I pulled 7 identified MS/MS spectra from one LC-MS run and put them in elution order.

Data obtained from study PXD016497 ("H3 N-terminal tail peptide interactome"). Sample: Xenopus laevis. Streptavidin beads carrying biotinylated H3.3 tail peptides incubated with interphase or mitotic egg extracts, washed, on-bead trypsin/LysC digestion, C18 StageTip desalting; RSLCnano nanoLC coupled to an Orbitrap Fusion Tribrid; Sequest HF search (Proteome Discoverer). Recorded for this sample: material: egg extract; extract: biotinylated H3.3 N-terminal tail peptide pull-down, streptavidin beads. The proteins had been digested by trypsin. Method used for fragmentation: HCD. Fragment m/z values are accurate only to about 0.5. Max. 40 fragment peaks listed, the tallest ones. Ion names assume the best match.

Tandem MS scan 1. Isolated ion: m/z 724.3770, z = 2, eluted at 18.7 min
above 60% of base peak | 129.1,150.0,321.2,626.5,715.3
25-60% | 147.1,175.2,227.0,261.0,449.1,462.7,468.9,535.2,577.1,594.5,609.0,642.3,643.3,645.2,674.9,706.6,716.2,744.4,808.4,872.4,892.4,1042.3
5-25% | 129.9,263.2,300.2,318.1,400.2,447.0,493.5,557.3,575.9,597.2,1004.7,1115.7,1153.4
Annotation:
y1	147.1
y5	645.2
y6	744.4
y7	872.4
y8++	493.5
y10++	594.5
b2	261.0
b5	575.9
y1-H2O	129.1
b9-NH3	1042.3
precursor-H2O++	715.3
Candidates:
  (+42.01)-CDSDIKVKQLEK: 0.99

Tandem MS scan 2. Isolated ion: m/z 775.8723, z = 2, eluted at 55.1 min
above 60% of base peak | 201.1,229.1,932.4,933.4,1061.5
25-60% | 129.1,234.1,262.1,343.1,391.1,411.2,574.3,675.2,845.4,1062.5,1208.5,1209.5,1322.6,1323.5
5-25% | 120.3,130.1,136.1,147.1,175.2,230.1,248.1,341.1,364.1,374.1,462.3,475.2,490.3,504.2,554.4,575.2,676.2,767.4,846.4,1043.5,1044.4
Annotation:
y1	147.1
y2	248.1
y3	411.2
y4	574.3
y5	675.2
y7	845.4
y8	932.4
y9	1061.5
y10	1208.5
y11	1322.6
b2	229.1
b3	343.1
b4	490.3
y1-H2O	129.1
y9-H2O	1043.5
a2	201.1
a4	462.3
immonium Y	136.1
y4 13C	575.2
y5 13C	676.2
y7 13C	846.4
y8 13C	933.4
y9 13C	1062.5
y10 13C	1209.5
Candidates:
  VENFESAVTYYTK: 0.95

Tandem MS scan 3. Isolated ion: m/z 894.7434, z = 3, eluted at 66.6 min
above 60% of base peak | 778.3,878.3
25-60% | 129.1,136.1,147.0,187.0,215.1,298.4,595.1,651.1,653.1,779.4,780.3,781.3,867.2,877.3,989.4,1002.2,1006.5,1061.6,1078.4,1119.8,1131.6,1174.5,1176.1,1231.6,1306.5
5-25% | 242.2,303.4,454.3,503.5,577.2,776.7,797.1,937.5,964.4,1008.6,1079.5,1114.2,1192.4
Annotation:
y1	147.0
y5	651.1
y8	964.4
y9	1078.4
y11	1306.5
b5++	303.4
b8	878.3
b9	1006.5
b9++	503.5
y1-H2O	129.1
b9-NH3	989.4
a5	577.2
y9 13C	1079.5
Candidates:
  KEEMSSSVQLQEDINAIEMEEDK: 0.99

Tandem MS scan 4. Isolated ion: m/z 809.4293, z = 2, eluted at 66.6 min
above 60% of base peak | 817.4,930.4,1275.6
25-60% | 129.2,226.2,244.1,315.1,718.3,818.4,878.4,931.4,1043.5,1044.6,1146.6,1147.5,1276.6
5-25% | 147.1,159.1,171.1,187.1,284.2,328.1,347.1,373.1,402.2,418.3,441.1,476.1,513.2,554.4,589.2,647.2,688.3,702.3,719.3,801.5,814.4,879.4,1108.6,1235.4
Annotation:
y1	147.1
y3	347.1
y4	418.3
y6	647.2
y7	718.3
y8	817.4
y9	930.4
y10	1043.5
y11	1146.6
y12	1275.6
b2	187.1
b3	244.1
b7	688.3
y1-H2O	129.2
b3-H2O	226.2
a2	159.1
a4	315.1
y7 13C	719.3
y8 13C	818.4
y9 13C	931.4
y10 13C	1044.6
y11 13C	1147.5
y12 13C	1276.6
Candidates:
  VSGVECLIVANDATVK: 0.99

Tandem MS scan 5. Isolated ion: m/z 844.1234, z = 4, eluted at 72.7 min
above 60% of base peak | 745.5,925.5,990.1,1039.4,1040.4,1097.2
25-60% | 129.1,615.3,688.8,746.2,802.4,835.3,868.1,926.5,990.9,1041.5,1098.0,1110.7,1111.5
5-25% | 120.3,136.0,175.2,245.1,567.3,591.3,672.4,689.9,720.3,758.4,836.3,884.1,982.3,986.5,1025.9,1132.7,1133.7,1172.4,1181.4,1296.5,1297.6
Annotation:
y1	175.2
y5	720.3
y6	835.3
y7	982.3
y8	1039.4
y10	1181.4
y11	1296.5
b10++	615.3
b11++	688.8
b12++	745.5
b13++	802.4
b14++	868.1
b15++	925.5
b16++	990.1
b18++	1097.2
b19++	1132.7
a1	129.1
y4 or y10++	591.3
y6 13C	836.3
Candidates:
  RTGDQEERQEFINMDEVDAAGFDEEWTR: 0.99

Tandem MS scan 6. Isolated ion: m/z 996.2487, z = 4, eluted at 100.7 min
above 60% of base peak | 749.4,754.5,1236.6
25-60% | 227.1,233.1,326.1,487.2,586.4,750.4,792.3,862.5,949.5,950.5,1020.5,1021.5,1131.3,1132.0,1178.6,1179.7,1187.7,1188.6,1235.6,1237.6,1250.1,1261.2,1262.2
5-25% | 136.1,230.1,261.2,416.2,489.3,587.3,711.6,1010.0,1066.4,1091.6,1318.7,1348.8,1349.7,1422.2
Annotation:
y3	416.2
y7	862.5
y8	949.5
y9	1020.5
y10	1091.6
y11	1178.6
y12	1235.6
y13	1348.8
b2	261.2
b22++	1261.2
b19-H2O++	1066.4
b21-H2O++	1187.7
a2	233.1
y4 or b4	487.2
y5 or b5	586.4
y6 or b6	749.4
immonium Y	136.1
y8 13C	950.5
y13 13C	1349.7
Candidates:
  FLPEVYPDGFKGHTLSCEEQNELIGSAASIYVALQR: 0.90

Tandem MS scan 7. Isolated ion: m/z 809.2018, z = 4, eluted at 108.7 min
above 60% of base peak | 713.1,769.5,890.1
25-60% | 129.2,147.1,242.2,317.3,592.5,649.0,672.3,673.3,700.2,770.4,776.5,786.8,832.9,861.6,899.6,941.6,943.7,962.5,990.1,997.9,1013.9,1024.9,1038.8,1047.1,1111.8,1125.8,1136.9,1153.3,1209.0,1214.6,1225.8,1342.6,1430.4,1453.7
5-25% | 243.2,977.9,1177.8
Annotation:
y1	147.1
y3	317.3
y7	672.3
y9	899.6
y10	1013.9
y13	1342.6
b7	700.2
b9	941.6
b11++	592.5
b12++	649.0
b13++	713.1
b14++	769.5
b16++	861.6
b17++	890.1
b20++	1047.1
y1-H2O	129.2
Candidates:
  KGTDRAAQIELLQLLAGIAEENNLGQGIAVK: 0.99